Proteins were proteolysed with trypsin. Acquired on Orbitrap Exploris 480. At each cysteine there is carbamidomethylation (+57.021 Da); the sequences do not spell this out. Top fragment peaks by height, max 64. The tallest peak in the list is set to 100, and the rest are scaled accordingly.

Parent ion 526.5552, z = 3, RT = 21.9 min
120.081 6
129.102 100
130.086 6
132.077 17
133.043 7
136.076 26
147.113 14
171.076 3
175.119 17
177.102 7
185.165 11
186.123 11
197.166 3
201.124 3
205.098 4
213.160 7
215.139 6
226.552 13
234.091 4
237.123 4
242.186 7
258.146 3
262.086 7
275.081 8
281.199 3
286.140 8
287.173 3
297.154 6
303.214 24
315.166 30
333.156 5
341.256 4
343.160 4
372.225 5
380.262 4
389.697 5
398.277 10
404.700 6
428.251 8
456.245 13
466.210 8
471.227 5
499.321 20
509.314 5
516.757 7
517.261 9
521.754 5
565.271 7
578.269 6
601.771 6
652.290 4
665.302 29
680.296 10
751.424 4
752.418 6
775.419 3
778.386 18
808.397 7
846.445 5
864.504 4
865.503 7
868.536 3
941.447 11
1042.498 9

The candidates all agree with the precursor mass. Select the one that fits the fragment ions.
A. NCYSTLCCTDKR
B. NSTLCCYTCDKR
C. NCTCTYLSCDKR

Final answer: C, NCTCTYLSCDKR. Ion matches (b and y): 4 for A, 3 for B and 14 for C.

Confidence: 0.99
Annotation:
133.043  imm. C(cam)
136.076  imm. Y
175.119  y1
275.081  b2
303.214  y2
333.156  y5 2+
389.697  y6 2+
471.227  y7 2+
521.754  y8 2+
578.269  y4
601.771  y9 2+
652.290  y10 2+
665.302  y5
778.386  y6
941.447  y7
1042.498  y8